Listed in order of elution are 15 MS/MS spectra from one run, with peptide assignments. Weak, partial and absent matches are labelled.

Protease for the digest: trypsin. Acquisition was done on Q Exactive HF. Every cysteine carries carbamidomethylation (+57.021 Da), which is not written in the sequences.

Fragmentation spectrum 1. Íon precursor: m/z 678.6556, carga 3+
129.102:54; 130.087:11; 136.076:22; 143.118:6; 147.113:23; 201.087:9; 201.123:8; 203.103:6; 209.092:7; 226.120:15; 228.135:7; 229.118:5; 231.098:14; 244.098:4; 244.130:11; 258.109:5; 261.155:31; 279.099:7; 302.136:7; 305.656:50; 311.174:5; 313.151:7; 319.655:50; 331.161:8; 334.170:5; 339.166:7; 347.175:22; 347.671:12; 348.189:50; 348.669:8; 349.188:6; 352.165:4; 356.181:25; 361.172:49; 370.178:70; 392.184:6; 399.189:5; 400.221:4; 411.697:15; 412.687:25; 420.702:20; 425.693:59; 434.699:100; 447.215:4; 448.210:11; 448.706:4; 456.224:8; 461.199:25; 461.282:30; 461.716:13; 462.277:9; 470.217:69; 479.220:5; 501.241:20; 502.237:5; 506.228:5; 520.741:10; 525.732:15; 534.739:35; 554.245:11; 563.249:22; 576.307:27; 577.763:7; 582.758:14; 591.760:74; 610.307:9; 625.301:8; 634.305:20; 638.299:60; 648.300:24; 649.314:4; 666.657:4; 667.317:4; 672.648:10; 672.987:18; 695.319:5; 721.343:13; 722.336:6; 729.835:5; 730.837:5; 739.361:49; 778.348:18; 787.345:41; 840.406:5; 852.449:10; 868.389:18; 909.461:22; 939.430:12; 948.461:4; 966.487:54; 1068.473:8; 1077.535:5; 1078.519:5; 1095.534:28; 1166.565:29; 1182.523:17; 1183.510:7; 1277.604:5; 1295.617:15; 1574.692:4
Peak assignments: no ion series assigned
Leading candidate: no confident match

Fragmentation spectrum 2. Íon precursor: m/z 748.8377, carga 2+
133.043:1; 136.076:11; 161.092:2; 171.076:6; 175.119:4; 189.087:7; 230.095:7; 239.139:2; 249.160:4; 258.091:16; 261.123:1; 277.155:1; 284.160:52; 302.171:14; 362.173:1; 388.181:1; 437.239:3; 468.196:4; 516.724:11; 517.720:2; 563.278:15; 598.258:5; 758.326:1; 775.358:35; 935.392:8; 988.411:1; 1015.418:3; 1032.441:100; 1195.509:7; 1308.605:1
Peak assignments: no ion series assigned
Leading candidate: no confident match

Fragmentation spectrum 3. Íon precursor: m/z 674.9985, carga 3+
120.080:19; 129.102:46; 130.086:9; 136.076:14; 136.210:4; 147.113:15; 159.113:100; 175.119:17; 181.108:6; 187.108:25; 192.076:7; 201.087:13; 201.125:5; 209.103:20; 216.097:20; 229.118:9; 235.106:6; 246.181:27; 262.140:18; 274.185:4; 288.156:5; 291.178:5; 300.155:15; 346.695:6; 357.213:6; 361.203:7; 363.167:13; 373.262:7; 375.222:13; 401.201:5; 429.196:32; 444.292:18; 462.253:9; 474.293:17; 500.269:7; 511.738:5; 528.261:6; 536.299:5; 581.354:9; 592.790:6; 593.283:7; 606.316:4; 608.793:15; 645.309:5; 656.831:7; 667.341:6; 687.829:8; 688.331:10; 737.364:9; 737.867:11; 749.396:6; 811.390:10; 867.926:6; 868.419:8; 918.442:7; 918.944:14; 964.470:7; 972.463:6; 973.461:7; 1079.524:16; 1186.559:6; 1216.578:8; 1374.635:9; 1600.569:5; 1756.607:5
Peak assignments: 147.113 is y(1) | 262.140 is y(2) | 181.108 is y(3)(2+) | 462.253 is y(4) | 749.396 is y(7) | 1079.524 is y(10) | 1216.578 is y(11) | 608.793 is y(11)(2+) | 1374.635 is y(13) | 687.829 is y(13)(2+) | 737.364 is y(14)(2+) | 867.926 is y(16)(2+) | 918.442 is y(17)(2+) | 187.108 is b(2) | 288.156 is b(3) | 129.102 is y(1)-H2O | 130.086 is y(1)-NH3 | 159.113 is a(2) | 363.167 is TNF internal | 120.080 is immonium F | 688.331 is y(13)(2+) 13C | 737.867 is y(14)(2+) 13C | 918.944 is y(17)(2+) 13C
Leading candidate: SVTNFVSAHDTNSSLTVDK selected as M+1
How sure: 99%
PTMs: none
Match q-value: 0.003
Order not fixed by the main ion series: S1-V2, N4-F5, S7-A8, D10-N12, S13-L15

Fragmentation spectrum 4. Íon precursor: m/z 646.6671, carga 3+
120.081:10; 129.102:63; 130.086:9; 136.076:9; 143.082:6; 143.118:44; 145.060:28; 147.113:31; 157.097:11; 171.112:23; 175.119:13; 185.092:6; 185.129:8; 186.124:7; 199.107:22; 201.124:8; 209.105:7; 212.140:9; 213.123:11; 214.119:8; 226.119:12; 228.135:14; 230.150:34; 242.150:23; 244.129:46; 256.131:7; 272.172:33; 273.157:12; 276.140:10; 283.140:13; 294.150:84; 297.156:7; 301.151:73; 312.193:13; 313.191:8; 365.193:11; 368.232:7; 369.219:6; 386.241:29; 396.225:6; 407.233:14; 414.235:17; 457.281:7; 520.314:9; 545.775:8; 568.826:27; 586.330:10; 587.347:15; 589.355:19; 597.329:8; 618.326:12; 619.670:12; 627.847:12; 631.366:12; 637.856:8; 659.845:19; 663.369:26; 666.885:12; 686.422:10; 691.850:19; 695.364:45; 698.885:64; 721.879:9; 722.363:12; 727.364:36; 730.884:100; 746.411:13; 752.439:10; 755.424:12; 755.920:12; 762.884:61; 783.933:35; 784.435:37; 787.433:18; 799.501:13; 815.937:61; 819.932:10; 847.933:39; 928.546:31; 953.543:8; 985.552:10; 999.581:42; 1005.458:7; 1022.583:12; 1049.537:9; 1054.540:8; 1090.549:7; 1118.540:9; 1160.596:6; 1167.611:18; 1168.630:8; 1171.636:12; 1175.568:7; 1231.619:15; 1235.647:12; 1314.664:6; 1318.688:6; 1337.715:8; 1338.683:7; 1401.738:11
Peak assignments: 147.113 is y(1) | 294.150 is y(2) | 407.233 is y(3) | 520.314 is y(4) | 746.411 is y(6) | 691.850 is y(11)(2+) | 727.364 is y(12)(2+) | 762.884 is y(13)(2+) | 847.933 is y(15)(2+) | 145.060 is b(2) | 244.129 is b(3) | 301.151 is b(4) | 414.235 is b(5) | 129.102 is y(1)-H2O | 130.086 is y(1)-NH3 | 230.150 is y(2)-CH4SO | 276.140 is y(2)-H2O | 365.193 is y(6)-NH3(2+) | 1318.688 is y(11)-CH4SO | 659.845 is y(11)-CH4SO(2+) | 695.364 is y(12)-CH4SO(2+) | 730.884 is y(13)-CH4SO(2+) | 815.937 is y(15)-CH4SO(2+) | 226.119 is b(3)-H2O | 283.140 is b(4)-H2O | 396.225 is b(5)-H2O | 273.157 is a(4) | 386.241 is a(5) | 214.119 is GVG internal | 242.150 is GIA internal
Leading candidate: SGVGIAAM(diox)SVMRPELIM(ox)K
How sure: 55%
Alternative assignments: SGVGIAAMSVM(diox)RPELIM(ox)K (35%)
Too few site-determining ions to place the modification firmly.

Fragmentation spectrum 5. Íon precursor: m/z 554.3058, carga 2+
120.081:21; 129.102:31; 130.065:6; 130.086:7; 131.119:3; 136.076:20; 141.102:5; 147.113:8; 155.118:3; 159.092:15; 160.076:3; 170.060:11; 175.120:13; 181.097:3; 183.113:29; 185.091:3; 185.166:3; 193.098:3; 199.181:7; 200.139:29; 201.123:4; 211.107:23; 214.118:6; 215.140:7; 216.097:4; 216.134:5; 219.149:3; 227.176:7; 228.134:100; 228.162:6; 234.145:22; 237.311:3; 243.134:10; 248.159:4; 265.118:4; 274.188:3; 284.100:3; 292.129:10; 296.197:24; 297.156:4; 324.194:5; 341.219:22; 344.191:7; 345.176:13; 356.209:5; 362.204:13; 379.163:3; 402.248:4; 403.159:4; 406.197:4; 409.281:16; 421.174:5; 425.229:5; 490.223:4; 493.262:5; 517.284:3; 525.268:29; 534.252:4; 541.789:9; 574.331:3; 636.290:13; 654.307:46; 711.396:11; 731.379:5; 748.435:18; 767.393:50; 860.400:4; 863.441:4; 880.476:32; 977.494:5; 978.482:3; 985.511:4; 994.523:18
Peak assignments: 147.113 is y(1) | 234.145 is y(2) | 362.204 is y(3) | 525.268 is y(4) | 654.307 is y(5) | 767.393 is y(6) | 880.476 is y(7) | 994.523 is y(8) | 228.134 is b(2) | 341.219 is b(3) | 129.102 is y(1)-H2O | 130.086 is y(1)-NH3 | 216.134 is y(2)-H2O | 344.191 is y(3)-H2O | 345.176 is y(3)-NH3 | 977.494 is y(8)-NH3 | 211.107 is b(2)-NH3 | 324.194 is b(3)-NH3 | 200.139 is a(2) | 199.181 is LL-CO internal | 215.140 is LE-CO internal | 216.097 is QS internal | 227.176 is LL internal | 243.134 is LE internal | 292.129 is YQ internal | 379.163 is YQS internal | 403.159 is EYQ-H2O internal | 406.197 is LEY internal | 421.174 is EYQ internal | 534.252 is LEYQ internal | 136.076 is immonium Y
Leading candidate: LNLLEYQSK
How sure: 99%
PTMs: none
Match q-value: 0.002
Order not fixed by the main ion series: none

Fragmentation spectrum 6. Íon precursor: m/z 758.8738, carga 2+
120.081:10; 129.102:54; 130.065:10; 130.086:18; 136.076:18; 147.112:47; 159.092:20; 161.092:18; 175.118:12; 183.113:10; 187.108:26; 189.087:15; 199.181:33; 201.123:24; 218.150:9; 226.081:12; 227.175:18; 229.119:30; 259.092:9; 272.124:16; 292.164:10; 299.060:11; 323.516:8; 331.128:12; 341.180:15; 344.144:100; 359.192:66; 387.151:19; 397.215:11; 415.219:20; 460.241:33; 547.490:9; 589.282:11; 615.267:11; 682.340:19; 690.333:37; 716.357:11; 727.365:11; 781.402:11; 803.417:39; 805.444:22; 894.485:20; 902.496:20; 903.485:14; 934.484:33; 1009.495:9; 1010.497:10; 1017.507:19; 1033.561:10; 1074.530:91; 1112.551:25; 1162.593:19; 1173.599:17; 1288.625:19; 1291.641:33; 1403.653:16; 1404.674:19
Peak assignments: 147.112 is y(1) | 359.192 is y(3) | 460.241 is y(4) | 690.333 is y(6) | 803.417 is y(7) | 1017.507 is y(9) | 1074.530 is y(10) | 1173.599 is y(11) | 1288.625 is y(12) | 1403.653 is y(13) | 229.119 is b(2) | 344.144 is b(3) | 615.267 is b(6) | 129.102 is y(1)-H2O | 130.086 is y(1)-NH3 | 341.180 is y(3)-H2O | 201.123 is a(2) | 272.124 is DVG internal | 387.151 is DDVG internal | 415.219 is DVLS internal
Leading candidate: IDDVGDVLSE(me)TPDK
How sure: 60%

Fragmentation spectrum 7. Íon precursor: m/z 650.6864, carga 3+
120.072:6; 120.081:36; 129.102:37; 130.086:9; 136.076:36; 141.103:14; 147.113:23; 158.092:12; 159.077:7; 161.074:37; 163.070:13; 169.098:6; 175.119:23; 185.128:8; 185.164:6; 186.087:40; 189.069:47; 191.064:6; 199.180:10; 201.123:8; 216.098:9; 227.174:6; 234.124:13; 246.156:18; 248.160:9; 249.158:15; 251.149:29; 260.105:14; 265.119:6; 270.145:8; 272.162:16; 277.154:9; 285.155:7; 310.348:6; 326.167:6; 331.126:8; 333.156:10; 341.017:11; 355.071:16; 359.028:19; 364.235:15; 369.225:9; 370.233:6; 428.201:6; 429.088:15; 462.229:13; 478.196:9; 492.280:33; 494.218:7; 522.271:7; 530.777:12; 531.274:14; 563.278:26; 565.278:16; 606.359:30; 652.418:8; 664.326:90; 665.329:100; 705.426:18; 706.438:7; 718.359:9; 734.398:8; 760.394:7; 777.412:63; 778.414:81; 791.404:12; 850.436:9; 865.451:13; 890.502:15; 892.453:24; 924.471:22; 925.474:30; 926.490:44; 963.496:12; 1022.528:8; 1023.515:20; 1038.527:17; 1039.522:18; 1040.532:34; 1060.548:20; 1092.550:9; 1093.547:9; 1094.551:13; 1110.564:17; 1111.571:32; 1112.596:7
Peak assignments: 147.113 is y(1) | 248.160 is y(2) | 492.280 is y(4) | 791.404 is y(7) | 892.453 is y(8) | 963.496 is y(9) | 1060.548 is y(10) | 530.777 is y(10)(2+) | 251.149 is b(2) | 606.359 is b(5) | 705.426 is b(6) | 890.502 is b(8) | 778.414 is b(15)(2+) | 129.102 is y(1)-H2O | 130.086 is y(1)-NH3 | 664.326 is y(13)-NH3(2+) | 270.145 is PAT internal | 285.155 is VGQ internal | 120.081 is immonium F | 531.274 is y(10)(2+) 13C
Leading candidate: LHVIE(me)VGQPATGNQPFTK
How sure: 55%

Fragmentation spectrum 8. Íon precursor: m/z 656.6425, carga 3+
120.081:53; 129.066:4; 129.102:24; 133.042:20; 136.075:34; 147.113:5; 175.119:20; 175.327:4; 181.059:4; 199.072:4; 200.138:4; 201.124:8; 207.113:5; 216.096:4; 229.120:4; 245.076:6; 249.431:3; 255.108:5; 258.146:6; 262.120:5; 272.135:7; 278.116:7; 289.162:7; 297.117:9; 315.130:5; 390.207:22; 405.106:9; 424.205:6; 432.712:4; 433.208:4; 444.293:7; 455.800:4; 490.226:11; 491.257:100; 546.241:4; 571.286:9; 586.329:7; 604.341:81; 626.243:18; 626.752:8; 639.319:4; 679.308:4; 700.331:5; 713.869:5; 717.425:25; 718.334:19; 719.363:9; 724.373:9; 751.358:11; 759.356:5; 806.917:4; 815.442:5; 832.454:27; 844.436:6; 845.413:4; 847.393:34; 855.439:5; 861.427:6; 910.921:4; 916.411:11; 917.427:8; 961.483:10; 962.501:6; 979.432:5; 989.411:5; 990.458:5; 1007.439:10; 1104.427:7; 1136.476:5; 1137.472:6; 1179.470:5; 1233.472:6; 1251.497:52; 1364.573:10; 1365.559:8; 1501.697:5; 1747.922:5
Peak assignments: no ion series assigned
Leading candidate: not identified

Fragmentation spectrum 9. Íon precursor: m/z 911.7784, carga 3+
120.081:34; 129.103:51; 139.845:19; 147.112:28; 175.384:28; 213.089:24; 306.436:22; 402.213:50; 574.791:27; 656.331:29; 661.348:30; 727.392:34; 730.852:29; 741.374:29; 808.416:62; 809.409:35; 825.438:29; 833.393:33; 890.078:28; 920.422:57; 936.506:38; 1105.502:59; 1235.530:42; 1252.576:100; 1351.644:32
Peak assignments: 147.112 is y(1) | 833.393 is y(8) | 920.422 is y(9) | 1105.502 is y(11) | 1252.576 is y(12) | 1351.644 is y(13) | 661.348 is b(7) | 808.416 is b(8) | 936.506 is b(9) | 574.791 is b(11)(2+) | 741.374 is b(14)(2+) | 129.103 is y(1)-H2O | 402.213 is y(3)-H2O | 1235.530 is y(12)-NH3 | 213.089 is PD internal | 120.081 is immonium F
Leading candidate: AGPHGQLFKPDSFVFGQSGAGNNW(ox)AK
How sure: 35%

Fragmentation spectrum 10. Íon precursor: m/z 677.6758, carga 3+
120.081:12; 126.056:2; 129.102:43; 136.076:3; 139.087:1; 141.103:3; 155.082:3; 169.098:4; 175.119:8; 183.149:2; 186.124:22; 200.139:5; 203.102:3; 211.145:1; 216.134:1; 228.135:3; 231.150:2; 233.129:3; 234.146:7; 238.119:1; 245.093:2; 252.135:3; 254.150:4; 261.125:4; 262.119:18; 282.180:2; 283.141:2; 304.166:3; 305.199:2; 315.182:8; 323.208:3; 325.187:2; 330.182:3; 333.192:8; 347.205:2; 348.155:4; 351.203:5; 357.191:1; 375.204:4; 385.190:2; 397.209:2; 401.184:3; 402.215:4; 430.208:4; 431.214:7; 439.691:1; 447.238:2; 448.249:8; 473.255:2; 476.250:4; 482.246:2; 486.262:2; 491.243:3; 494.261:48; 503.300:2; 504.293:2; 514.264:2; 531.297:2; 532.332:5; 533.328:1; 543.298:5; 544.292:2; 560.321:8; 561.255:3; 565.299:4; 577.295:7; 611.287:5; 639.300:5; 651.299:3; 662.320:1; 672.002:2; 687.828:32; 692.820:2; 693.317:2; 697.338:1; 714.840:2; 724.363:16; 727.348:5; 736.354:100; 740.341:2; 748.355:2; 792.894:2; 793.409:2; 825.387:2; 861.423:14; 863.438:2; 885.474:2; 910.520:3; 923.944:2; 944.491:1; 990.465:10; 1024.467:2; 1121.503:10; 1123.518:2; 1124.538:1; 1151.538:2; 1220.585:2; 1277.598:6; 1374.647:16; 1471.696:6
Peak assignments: 175.119 is y(1) | 347.205 is y(3) | 448.249 is y(4) | 577.295 is y(5) | 724.363 is y(6) | 861.423 is y(7) | 431.214 is y(7)(2+) | 990.465 is y(8) | 1121.503 is y(9) | 561.255 is y(9)(2+) | 1277.598 is y(11) | 639.300 is y(11)(2+) | 1374.647 is y(12) | 687.828 is y(12)(2+) | 1471.696 is y(13) | 736.354 is y(13)(2+) | 792.894 is y(14)(2+) | 186.124 is b(2) | 333.192 is b(3) | 447.238 is b(4) | 560.321 is b(5) | 910.520 is b(9) | 727.348 is y(13)-H2O(2+) | 169.098 is b(2)-NH3 | 315.182 is b(3)-H2O | 430.208 is b(4)-NH3 | 543.298 is b(5)-NH3 | 305.199 is a(3) | 672.002 is parent-NH3(3+) | 155.082 is PG internal | 183.149 is LP-CO internal | 200.139 is NL-CO internal | 211.145 is LP internal | 228.135 is NL internal | 252.135 is PPG internal | 254.150 is PGV internal | 262.119 is FN internal | 325.187 is NLP internal | 351.203 is PPGV internal | 375.204 is FNL internal | 385.190 is PGVM internal | 482.246 is PPGVM internal | 503.300 is KFNL internal | 611.287 is PPGVME internal | 120.081 is immonium F
Leading candidate: GKFNLPPGVMEHFETATR
How sure: 99%
PTMs: none
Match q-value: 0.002
Order not fixed by the main ion series: G1-K2, G8-V9, A16-T17

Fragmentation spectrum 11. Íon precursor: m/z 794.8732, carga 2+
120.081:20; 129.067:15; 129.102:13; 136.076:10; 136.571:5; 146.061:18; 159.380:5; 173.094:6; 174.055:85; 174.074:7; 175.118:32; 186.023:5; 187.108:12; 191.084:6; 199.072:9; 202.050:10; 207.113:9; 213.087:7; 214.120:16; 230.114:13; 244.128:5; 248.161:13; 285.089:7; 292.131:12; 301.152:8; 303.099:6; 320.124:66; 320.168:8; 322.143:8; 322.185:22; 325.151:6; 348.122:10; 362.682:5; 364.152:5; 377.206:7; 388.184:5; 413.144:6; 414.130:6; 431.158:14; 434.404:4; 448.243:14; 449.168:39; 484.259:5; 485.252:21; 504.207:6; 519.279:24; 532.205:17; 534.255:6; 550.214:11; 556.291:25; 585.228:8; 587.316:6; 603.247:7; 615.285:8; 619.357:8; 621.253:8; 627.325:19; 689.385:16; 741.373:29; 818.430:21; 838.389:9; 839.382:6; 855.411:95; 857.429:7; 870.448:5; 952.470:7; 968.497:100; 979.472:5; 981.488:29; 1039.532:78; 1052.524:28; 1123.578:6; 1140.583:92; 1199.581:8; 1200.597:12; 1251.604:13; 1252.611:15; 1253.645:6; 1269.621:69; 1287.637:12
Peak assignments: 175.118 is y(1) | 322.185 is y(2) | 485.252 is y(3) | 556.291 is y(4) | 627.325 is y(5) | 741.373 is y(6) | 855.411 is y(7) | 968.497 is y(8) | 1039.532 is y(9) | 1140.583 is y(10) | 1269.621 is y(11) | 320.124 is b(2) | 449.168 is b(3) | 550.214 is b(4) | 621.253 is b(5) | 838.389 is y(7)-NH3 | 1251.604 is y(11)-H2O | 1252.611 is y(11)-NH3 | 431.158 is b(3)-H2O | 532.205 is b(4)-H2O | 603.247 is b(5)-H2O | 292.131 is a(2) | 173.094 is TA internal | 348.122 is W(diox)E internal | 120.081 is immonium F | 136.076 is immonium Y
Leading candidate: TW(diox)ETAINNAAYFR
How sure: 90%
PTMs: dioxidation on W2
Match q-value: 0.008
Order not fixed by the main ion series: T1-W2

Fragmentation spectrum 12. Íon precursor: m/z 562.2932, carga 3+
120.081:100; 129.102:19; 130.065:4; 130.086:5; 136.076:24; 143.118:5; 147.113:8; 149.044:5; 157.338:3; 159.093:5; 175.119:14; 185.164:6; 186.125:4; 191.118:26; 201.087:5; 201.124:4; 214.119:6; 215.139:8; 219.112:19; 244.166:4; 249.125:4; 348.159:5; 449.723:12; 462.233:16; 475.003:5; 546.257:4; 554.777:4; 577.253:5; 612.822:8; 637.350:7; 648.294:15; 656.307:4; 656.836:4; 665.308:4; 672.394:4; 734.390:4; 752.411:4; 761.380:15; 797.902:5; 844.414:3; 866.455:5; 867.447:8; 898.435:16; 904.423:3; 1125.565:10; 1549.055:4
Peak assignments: 175.119 is y(1) | 462.233 is y(4) | 577.253 is y(5) | 648.294 is y(6) | 761.380 is y(7) | 898.435 is y(8) | 449.723 is y(8)(2+) | 1125.565 is y(10) | 612.822 is y(11)(2+) | 219.112 is b(2) | 348.159 is b(3) | 554.777 is y(10)-NH3(2+) | 191.118 is a(2) | 186.125 is VN-CO internal | 201.087 is AE internal | 214.119 is VN internal | 120.081 is immonium F
Leading candidate: FAEIVNLHLADGSE(me)R
How sure: 85%
PTMs: methylation on E14
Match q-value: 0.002
Order not fixed by the main ion series: F1-A2, N6-L7, G12-E14

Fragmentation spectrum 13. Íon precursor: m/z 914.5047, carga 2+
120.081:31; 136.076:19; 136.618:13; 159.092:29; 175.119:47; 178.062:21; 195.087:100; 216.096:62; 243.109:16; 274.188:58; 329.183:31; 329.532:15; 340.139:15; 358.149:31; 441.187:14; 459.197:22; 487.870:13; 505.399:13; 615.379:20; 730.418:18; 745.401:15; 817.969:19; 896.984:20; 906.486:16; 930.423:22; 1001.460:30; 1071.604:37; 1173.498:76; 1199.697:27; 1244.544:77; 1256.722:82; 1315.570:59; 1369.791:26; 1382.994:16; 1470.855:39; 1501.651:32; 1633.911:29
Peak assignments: no ion series assigned
Leading candidate: unknown

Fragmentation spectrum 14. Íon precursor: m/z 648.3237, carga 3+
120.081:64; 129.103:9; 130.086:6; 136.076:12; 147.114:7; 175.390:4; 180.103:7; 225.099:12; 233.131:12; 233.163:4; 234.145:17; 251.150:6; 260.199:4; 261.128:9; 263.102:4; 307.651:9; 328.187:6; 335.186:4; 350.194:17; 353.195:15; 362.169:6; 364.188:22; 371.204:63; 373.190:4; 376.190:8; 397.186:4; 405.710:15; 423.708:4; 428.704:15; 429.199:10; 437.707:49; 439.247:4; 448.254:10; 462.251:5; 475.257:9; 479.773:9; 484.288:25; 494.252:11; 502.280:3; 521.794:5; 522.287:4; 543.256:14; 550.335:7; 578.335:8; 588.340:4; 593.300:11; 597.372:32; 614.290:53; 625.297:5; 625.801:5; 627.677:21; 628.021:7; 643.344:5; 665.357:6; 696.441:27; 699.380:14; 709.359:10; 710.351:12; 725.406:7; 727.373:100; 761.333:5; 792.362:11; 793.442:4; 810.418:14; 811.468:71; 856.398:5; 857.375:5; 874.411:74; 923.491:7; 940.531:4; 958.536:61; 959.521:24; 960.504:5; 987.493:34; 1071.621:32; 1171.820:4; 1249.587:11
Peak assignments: 147.114 is y(1) | 234.145 is y(2) | 593.300 is y(5) | 543.256 is b(4) | 614.290 is b(5) | 307.651 is b(5)(2+) | 727.373 is b(6) | 364.188 is b(6)(2+) | 874.411 is b(7) | 437.707 is b(7)(2+) | 987.493 is b(8) | 494.252 is b(8)(2+) | 1249.587 is b(10) | 625.297 is b(10)(2+) | 129.103 is y(1)-H2O | 130.086 is y(1)-NH3 | 397.186 is b(3)-NH3 | 709.359 is b(6)-H2O | 710.351 is b(6)-NH3 | 856.398 is b(7)-H2O | 857.375 is b(7)-NH3 | 428.704 is b(7)-H2O(2+) | 429.199 is b(7)-NH3(2+) | 923.491 is b(8)-CH4SO | 699.380 is a(6) | 233.131 is LM(ox)-CO internal | 261.128 is LM(ox) internal | 263.102 is FD internal | 328.187 is DVL internal | 362.169 is FDV internal | 376.190 is LFD internal | 475.257 is LFDV internal | 120.081 is immonium F | 625.801 is b(10)(2+) 13C
Leading candidate: QREEALM(ox)LFDVLMN(deam)SK selected as M+2
How sure: 90%
PTMs: oxidation on M7 and deamidation on N14
Order not fixed by the main ion series: Q1-E4, F9-D10, L12-N14

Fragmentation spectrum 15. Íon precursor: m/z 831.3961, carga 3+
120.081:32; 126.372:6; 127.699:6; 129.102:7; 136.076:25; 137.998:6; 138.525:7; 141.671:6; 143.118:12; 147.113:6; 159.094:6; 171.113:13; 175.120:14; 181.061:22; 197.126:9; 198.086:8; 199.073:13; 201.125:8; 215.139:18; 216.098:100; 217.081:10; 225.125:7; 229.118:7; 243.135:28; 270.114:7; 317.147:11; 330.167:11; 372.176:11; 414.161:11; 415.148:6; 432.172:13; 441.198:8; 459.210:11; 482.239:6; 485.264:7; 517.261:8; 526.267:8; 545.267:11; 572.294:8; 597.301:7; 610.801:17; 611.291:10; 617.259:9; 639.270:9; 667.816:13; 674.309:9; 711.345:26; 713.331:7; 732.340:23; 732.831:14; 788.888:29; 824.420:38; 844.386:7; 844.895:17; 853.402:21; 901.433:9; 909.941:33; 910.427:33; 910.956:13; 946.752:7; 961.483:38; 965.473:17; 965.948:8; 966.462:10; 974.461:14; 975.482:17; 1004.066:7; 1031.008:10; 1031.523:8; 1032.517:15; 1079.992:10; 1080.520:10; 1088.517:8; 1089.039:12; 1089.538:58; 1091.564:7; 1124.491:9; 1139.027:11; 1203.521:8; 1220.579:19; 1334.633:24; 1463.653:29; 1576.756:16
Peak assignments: no ion series assigned
Leading candidate: unidentified